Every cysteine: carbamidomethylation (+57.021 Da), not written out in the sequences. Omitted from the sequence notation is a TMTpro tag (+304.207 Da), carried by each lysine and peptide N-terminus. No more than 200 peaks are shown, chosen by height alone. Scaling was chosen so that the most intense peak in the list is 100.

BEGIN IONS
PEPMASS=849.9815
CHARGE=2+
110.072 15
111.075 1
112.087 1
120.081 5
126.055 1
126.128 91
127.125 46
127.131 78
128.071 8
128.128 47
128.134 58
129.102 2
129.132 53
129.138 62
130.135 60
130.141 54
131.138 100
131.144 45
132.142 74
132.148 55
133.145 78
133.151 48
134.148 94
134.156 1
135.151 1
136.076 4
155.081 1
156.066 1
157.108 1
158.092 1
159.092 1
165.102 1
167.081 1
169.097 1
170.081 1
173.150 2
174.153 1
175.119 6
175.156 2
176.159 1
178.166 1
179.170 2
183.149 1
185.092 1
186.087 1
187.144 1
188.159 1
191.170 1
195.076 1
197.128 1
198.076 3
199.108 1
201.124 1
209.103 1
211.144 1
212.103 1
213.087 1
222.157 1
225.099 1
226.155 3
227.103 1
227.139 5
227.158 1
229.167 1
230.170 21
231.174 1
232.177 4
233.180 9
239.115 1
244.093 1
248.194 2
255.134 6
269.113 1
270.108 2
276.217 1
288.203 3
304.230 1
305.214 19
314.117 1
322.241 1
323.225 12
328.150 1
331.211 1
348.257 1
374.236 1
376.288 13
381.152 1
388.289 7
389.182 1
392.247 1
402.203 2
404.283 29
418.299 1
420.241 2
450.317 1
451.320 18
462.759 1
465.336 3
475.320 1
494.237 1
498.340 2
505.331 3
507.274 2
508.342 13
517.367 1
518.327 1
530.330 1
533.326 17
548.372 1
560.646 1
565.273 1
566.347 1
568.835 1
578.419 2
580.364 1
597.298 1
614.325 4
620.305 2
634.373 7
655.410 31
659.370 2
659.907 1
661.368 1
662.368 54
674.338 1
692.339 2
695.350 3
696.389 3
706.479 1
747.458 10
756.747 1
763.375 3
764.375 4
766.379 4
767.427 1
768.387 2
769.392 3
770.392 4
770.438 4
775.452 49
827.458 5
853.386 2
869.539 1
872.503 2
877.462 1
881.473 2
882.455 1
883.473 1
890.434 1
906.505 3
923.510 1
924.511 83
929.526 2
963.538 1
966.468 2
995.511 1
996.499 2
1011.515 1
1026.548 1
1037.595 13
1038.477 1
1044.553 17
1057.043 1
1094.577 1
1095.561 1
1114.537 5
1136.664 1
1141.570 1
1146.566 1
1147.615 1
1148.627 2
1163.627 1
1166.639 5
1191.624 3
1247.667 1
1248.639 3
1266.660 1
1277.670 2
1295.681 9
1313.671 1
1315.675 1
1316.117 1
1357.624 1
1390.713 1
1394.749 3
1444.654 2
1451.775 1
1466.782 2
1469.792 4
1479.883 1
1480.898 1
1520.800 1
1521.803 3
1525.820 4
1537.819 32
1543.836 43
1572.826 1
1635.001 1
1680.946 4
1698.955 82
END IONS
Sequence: VEELPGDFGK
ID confidence: 99%
Mods: only the fixed ones
Calculated mass: 1697.9485 Da
Explained intensity: 82%
Backbone bonds with an ion: 9 of 9
Source protein: F-box only protein 2 (LOC103059870, A0A9F2N8U4)
Residues: 213-222
Measured neutral mass: 1697.948 Da
Annotation: 120.081: imm(F) | 126.128: reporter | 127.125: reporter | 127.131: reporter | 128.128: reporter | 128.134: reporter | 129.132: reporter | 129.138: reporter | 130.135: reporter | 130.141: reporter | 131.138: reporter | 131.144: reporter | 132.142: reporter | 132.148: reporter | 133.145: reporter | 133.151: reporter | 134.148: reporter | 134.156: reporter | 135.151: reporter | 155.081: internal PG | 183.149: internal LP-CO | 211.144: internal LP | 270.108: internal PGD | 305.214: intact tag | 376.288: a1 | 404.283: b1 | 451.320: y1 | 462.759: y6++ | 505.331: a2 | 508.342: y2 | 533.326: b2 | 634.373: a3 | 655.410: y3 | 662.368: b3 | 747.458: a4 | 770.438: y4 | 775.452: b4 | 827.458: y5 | 872.503: b5 | 906.505: y6-H2O | 924.511: y6 | 929.526: b6 | 1026.548: b7-H2O | 1037.595: y7 | 1044.553: b7 | 1148.627: y8-H2O | 1163.627: a8 | 1166.639: y8 | 1191.624: b8 | 1248.639: b9 | 1277.670: y9-H2O | 1295.681: y9 | 1698.955: precursor

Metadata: Source organism: Python bivittatus. Sample details: material: heart ventricle tissue; mixed: pooled feeding timepoints (TMT multiplex). Protease used: trypsin. Analysis was carried out on Q Exactive HF-X. These are deconvoluted peaks, so an ion of higher charge, the precursor included, can appear at its 1+ m/z.